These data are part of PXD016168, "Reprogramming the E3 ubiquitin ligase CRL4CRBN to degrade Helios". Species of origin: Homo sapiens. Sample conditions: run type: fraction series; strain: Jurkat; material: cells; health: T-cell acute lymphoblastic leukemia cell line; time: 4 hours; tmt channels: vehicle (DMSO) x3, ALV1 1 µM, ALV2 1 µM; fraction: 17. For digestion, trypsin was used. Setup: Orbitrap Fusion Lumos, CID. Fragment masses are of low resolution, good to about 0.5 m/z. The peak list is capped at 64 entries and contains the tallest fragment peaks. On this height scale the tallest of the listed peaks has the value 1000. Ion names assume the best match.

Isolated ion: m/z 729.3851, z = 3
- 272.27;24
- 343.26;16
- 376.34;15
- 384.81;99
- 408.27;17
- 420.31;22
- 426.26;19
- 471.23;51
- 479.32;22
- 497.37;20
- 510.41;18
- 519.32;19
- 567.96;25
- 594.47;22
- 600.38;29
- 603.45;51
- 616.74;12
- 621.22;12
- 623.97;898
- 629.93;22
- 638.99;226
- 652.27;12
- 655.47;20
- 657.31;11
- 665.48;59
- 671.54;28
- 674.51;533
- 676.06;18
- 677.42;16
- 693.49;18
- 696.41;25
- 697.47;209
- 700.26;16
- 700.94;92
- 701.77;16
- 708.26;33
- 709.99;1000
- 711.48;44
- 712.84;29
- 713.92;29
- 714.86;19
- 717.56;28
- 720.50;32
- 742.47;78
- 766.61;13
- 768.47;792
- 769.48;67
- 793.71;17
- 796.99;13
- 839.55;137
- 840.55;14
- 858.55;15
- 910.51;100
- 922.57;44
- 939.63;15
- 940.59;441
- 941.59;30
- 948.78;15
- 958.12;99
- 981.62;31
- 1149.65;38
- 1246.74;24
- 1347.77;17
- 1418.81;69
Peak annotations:
272.27	y2 +PR
600.38	y5 +EQA
671.54	y6 +A
768.47	y7 +P
384.81	y7^2
910.51	y9 +AA
981.62	y10 +A
1149.65	y12 +PA
1246.74	y13 +P
623.97	y13^2
655.47	b5
742.47	b6 +S
940.59	b8 +PT
567.96	b10^2 +PP
603.45	b11^2 +A
638.99	b12^2 +A
1418.81	b14 +AA
709.99	b14^2
958.12	b19^2
713.92	y15-H2O^2
594.47	b11-H2O^2
629.93	b12-H2O^2
700.94	b14-H2O^2
674.51	y14^2 or b13^2
839.55	y8 or b7
769.48	y7+i
Putative peptide: [TMT6plex]-GPSPSSPTPPAAAAPAEQAPR, 0.99
Calculated mass: 2185.1330 Da
Precursor error: +0.2 ppm
Bond coverage: 11 of 20
From protein: Glucocorticoid-induced transcript 1 protein (GLCCI1, Q86VQ1)
Protein positions: 103-123